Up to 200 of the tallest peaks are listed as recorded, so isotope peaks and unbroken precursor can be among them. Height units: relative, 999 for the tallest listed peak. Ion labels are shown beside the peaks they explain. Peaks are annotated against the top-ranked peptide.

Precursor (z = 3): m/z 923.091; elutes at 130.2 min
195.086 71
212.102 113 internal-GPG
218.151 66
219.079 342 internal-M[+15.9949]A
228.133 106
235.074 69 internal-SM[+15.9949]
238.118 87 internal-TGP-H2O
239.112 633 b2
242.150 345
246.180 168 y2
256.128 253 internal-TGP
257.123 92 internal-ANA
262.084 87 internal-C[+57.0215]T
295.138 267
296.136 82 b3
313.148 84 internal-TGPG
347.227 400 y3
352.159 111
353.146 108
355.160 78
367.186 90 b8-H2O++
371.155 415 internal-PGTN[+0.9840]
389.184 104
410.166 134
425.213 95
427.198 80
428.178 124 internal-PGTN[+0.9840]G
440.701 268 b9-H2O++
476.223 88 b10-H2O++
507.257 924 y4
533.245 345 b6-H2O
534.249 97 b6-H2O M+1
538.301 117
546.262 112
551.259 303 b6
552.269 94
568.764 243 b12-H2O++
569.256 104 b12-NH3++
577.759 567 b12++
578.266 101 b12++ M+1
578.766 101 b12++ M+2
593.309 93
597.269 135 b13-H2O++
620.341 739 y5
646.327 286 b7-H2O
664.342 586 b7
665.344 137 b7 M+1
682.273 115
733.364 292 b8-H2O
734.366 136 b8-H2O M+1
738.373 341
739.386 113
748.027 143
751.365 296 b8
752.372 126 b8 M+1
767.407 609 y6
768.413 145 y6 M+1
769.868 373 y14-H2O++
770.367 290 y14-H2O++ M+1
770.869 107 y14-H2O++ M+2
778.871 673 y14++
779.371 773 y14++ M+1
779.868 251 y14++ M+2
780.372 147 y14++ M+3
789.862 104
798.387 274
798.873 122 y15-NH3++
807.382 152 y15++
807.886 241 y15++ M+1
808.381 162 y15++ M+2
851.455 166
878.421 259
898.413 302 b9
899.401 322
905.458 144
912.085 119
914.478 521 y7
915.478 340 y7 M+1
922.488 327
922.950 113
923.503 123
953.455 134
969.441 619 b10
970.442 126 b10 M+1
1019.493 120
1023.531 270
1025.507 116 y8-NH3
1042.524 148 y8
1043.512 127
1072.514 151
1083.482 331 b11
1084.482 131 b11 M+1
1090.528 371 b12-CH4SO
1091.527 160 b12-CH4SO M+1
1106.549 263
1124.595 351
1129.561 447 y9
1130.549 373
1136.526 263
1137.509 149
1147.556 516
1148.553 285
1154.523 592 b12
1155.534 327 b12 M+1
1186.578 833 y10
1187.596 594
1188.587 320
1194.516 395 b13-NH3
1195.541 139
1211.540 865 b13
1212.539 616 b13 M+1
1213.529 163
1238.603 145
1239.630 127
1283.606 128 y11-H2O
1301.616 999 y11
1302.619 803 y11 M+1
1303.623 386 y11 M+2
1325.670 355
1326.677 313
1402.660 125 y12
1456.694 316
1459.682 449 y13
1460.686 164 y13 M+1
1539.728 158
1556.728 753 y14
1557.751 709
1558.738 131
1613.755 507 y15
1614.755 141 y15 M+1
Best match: HTGPGTLSM[+15.9949]ANAGPGTN[+0.9840]GSQFFLC[+57.0215]TVK
Conf.: very strong
Runners-up: nothing close
Formula: C118H183N33O40S2

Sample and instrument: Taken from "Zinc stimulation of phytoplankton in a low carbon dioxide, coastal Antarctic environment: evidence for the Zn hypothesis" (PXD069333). Experimental condition: organism: marine phytoplankton community (marine metagenome); material: seawater particulate biomass on GFF filter; setting: coastal Antarctic surface ocean, shipboard incubation. enzyme=trypsin. The instrument was Orbitrap Fusion.